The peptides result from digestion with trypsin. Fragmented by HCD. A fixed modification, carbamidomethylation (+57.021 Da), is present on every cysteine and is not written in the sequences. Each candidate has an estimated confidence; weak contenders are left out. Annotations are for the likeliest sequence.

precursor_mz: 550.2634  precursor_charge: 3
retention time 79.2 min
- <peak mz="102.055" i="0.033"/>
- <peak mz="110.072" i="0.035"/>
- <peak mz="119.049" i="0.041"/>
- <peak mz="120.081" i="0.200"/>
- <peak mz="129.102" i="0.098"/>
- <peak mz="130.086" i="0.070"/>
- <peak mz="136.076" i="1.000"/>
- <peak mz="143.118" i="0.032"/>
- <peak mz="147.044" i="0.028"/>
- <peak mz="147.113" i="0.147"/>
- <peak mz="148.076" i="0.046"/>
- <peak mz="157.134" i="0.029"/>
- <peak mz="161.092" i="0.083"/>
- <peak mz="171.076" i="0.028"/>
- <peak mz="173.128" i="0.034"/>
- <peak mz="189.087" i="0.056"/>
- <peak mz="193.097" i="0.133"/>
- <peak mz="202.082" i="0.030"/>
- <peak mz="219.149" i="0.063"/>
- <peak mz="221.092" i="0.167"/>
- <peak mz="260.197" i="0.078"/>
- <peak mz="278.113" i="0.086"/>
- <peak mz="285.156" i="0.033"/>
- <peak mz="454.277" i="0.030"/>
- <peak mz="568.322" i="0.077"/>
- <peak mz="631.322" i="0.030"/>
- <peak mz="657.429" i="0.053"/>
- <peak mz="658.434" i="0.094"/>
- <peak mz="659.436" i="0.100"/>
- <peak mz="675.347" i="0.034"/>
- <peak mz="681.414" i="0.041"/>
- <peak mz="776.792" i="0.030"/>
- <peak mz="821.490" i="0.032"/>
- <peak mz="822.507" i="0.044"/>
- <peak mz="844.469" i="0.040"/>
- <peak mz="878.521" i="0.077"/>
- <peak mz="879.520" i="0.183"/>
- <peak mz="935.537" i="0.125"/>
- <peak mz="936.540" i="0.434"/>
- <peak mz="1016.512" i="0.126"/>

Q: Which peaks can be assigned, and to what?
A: y1 (147.113); y2 (260.197); y4 (454.277); y5 (568.322); y7 (844.469); y9 (1016.512); b2 (189.087); y1-H2O (129.102); y1-NH3 (130.086); b2-H2O (171.076); a2 (161.092); int(LNG) (285.156); Imm-E (102.055); Imm-H (110.072); Imm-Y (136.076)

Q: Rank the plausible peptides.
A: TSEDSIGDYLNGHIK
Conf.: very high

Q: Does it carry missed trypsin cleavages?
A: No.